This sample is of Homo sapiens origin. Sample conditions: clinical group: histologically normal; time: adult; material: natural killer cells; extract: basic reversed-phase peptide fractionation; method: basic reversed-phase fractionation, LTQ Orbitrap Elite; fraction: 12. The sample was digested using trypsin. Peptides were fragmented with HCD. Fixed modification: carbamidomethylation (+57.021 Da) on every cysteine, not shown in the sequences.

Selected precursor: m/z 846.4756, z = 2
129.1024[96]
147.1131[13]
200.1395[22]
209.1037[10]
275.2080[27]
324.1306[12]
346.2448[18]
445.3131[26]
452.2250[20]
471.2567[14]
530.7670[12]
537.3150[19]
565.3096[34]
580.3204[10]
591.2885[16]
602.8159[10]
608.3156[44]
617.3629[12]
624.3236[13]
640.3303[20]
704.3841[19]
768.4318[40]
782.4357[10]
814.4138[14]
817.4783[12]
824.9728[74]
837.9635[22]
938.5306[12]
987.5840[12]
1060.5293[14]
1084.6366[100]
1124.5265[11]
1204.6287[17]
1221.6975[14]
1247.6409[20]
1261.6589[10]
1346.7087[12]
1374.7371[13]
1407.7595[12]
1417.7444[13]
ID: [Carbamyl]-IKGEHPGLSIGDVAKK
Confidence in the match: confident, 99%
Runners-up: n/a
Modifications: carbamylation on the N-terminus; Elemental formula: C74H126N22O23; Theoretical neutral mass: 1690.9366 Da; Bonds covered: 11 of 15
Fragment assignments:
a1	129.1024
y1	147.1131
AK internal	200.1395
y2	275.2080
GEH internal	324.1306
y3	346.2448
y4	445.3131
KGEH internal	452.2250
b4	471.2567
a5	580.3204
b5-NH3	591.2885
b5	608.3156
y6	617.3629
b12^2	624.3236
y14^2	704.3841
y15^2	768.4318
y8	817.4783
p-NH3^2	837.9635
y10	987.5840
y11	1084.6366
y12	1221.6975
b12	1247.6409
b13	1346.7087
y14	1407.7595
b14	1417.7444